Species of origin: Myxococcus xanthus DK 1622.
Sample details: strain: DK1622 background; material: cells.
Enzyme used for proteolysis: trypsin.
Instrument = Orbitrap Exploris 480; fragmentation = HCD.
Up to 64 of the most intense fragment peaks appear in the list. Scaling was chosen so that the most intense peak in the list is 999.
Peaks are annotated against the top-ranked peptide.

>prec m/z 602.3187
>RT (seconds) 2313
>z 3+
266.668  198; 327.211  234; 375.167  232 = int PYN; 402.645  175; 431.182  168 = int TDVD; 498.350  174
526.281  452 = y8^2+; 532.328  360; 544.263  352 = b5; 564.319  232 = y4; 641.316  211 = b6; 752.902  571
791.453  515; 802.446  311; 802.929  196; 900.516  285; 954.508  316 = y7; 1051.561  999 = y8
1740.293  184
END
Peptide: ITDVDPIPYNLLFER
Match probability: 90%
Formula: C84H129N19O25 | Monoisotopic mass: 1803.9407 Da | Mass error: -3.6 ppm | Backbone bonds with an ion: 5 of 14 | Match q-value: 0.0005 | Protein's organism: Myxococcus xanthus | Stretches of unproven order: I1-D5, Y9-L11, L12-R15